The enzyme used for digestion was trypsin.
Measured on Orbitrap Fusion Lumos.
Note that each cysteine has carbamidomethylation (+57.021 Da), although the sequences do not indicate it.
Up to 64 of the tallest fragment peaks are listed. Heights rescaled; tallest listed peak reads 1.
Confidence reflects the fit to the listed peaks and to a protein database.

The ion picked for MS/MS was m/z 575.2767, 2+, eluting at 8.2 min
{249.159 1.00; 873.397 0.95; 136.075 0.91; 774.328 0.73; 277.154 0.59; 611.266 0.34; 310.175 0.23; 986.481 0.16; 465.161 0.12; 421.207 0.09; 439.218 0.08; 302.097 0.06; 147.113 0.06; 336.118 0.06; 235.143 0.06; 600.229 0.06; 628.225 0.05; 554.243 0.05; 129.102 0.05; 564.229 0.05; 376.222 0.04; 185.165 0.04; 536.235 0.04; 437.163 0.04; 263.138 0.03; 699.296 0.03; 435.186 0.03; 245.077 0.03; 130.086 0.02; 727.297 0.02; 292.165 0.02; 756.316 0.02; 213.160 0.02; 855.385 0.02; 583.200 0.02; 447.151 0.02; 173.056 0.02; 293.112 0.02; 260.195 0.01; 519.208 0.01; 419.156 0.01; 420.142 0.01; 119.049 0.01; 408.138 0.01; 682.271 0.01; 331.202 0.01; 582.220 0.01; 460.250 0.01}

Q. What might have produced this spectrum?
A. YLVYGDEYK, probability 99%

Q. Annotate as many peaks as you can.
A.
- a2, 249.159
- y7, 873.397
- imm. Y, 136.075
- y6, 774.328
- b2, 277.154
- y5, 611.266
- y2, 310.175
- y8, 986.481
- YGDE internal, 465.161
- y3-H2O, 421.207
- y3, 439.218
- GDE internal, 302.097
- y1, 147.113
- YGD internal, 336.118
- VY-CO internal, 235.143
- y4, 554.243
- y1-H2O, 129.102
- b3, 376.222
- LV-CO internal, 185.165
- y4-H2O, 536.235
- VY internal, 263.138
- VYGD internal, 435.186
- DE internal, 245.077
- y1-NH3, 130.086
- y2-H2O, 292.165
- y6-H2O, 756.316
- LV internal, 213.160
- y7-H2O, 855.385
- GD internal, 173.056
- EY internal, 293.112
- DEY internal, 408.138

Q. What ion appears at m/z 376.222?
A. The annotation at m/z 376.222 is b3, which stands for the first 3 residues (YLV), charge 1+.

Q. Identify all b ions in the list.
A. b2 and b3.